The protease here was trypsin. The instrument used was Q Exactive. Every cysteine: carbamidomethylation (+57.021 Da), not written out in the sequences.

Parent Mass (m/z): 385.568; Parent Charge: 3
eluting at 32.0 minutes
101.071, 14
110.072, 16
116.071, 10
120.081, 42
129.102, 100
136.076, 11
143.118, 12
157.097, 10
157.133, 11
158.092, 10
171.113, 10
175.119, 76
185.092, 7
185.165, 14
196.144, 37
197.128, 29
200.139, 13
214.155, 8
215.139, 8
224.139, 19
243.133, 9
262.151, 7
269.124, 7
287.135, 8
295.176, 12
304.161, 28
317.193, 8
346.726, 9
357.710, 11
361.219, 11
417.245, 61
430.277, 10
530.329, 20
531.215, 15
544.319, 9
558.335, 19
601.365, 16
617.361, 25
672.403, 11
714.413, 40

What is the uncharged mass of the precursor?
1153.682 Da, which is the difference m/z − 1.00728 multiplied by 3.

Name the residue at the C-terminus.
R, that is, arginine.

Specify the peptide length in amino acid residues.
A total of 10 residues.

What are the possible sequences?
QLAKPSIIER (near certain, 99%)

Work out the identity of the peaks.
175.119 y1 | 417.245 y3 | 714.413 y6 | 304.161 y2 | 617.361 y5 | 530.329 y4 | 224.139 b2-H2O | 101.071 a1 | 200.139 internal-AK | 295.176 b3-H2O | 357.710 y6++ | 361.219 b7-NH3++ | 158.092 y1-NH3 | 157.097 internal-PS-CO | 243.133 internal-IE | 214.155 a2 | 215.139 internal-IE-CO | 287.135 y2-NH3 | 185.092 internal-PS

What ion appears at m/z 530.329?
m/z 530.329 is labelled y4, which refers to the last 4 residues (IIER), charge 1+.

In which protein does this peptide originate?
AB hydrolase-1 domain-containing protein (Synpcc7942_0234, Q31RQ3), residues 203 to 212.